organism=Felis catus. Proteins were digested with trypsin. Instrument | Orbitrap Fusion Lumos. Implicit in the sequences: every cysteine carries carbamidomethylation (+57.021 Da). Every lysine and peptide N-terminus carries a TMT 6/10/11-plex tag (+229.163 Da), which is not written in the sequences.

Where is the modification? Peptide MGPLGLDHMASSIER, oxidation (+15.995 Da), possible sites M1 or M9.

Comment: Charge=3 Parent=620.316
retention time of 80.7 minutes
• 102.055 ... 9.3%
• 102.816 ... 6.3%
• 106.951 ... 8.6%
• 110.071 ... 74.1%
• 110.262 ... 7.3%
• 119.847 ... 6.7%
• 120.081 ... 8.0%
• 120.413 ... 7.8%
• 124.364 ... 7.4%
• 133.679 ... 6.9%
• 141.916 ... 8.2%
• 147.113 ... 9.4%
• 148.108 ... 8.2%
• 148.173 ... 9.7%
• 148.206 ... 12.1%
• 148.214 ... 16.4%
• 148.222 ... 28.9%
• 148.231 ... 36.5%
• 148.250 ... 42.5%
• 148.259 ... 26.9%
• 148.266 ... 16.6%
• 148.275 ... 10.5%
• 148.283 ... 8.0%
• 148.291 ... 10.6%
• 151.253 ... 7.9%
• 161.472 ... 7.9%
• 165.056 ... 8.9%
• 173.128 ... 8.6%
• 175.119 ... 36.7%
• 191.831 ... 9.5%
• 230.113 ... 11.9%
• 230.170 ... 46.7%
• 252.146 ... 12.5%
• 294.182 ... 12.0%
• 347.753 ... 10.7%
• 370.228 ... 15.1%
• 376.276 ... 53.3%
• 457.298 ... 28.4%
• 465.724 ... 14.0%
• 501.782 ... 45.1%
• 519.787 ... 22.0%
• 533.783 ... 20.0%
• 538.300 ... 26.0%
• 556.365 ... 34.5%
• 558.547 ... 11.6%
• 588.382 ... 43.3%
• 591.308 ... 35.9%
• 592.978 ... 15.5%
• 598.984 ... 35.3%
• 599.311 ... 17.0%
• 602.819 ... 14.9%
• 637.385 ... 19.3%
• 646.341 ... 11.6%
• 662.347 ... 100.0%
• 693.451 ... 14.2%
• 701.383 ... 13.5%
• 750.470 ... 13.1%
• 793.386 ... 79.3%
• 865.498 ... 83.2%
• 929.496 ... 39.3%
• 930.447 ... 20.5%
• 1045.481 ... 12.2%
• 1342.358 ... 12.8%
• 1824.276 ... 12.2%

Fits M1, not M9: y7 at 793.386, b7 at 929.496 and y8 at 930.447. Modified at M1: M[+15.9949]GPLGLDHMASSIER.

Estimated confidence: 99%
Ions assigned: 102.055 imm. E | 110.071 imm. H | 175.119 y1 | 230.170 intact tag | 370.228 b2-CH4SO | 465.724 y8²⁺ | 533.783 b8²⁺ | 591.308 y5 | 598.984 parent-CH4SO³⁺ | 599.311 b9²⁺ | 637.385 b5-CH4SO | 662.347 y6 | 701.383 b5 | 750.470 b6-CH4SO | 793.386 y7 | 865.498 b7-CH4SO | 929.496 b7 | 930.447 y8 | 1045.481 y9